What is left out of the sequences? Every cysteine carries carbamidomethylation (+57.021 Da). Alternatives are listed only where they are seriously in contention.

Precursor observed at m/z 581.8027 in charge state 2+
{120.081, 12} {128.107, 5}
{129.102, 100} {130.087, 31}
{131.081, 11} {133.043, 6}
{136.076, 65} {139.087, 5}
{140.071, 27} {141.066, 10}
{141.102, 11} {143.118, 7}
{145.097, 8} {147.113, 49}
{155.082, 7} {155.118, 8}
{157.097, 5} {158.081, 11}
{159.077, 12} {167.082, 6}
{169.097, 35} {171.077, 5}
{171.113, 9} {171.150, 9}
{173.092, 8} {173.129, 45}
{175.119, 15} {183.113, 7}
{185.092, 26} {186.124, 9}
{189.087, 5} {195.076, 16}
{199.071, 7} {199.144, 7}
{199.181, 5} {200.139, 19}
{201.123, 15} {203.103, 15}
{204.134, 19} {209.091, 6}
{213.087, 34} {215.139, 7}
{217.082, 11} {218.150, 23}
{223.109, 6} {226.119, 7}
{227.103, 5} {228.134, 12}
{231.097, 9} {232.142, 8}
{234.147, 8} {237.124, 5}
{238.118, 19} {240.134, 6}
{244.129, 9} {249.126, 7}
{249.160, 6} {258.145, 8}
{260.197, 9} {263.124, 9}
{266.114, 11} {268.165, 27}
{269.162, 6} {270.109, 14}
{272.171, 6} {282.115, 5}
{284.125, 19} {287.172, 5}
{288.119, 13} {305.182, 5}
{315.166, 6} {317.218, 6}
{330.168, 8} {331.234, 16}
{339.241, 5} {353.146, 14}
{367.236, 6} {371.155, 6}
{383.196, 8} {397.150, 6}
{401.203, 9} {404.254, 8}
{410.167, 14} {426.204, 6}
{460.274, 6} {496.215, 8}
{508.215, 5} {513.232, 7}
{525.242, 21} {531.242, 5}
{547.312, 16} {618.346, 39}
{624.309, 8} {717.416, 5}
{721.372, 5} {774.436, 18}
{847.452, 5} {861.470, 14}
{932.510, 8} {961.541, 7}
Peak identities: 147.113 is y_1, 218.150 is y_2, 331.234 is y_3, 460.274 is y_4, 547.312 is y_5, 618.346 is y_6, 717.416 is y_7, 774.436 is y_8, 861.470 is y_9, 932.510 is y_10, 231.097 is b_2, 129.102 is y_1-18, 130.087 is y_1-17, 200.139 is y_2-18, 201.123 is y_2-17, 213.087 is b_2-18, 284.125 is b_3-18, 371.155 is b_4-18, 203.103 is a_2, 226.119 is internal SGV-18, 228.134 is internal GVA, 240.134 is internal VAS-18, 244.129 is internal SGV, 258.145 is internal VAS, 270.109 is internal ASE-18, 288.119 is internal ASE, 315.166 is internal ASGV, 330.168 is internal SEI, 401.203 is internal ASEI
ID: ETASGVASEIAK, probability 0.99
Mods: none | Elemental formula: C48H83N13O20 | Theoretical neutral mass: 1161.5877 Da | Precursor mass error: +2.7 ppm | Backbone bonds with an ion: 10 of 11 | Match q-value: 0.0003 | Order not fixed by the main ion series: E1-T2

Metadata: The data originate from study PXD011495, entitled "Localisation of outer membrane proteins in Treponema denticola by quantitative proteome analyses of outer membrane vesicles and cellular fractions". The material is from Treponema denticola ATCC 35405. Conditions of this sample: strain: ATCC 35405. The enzyme used for digestion was trypsin. MS instrument: Q Exactive | fragmentation: HCD.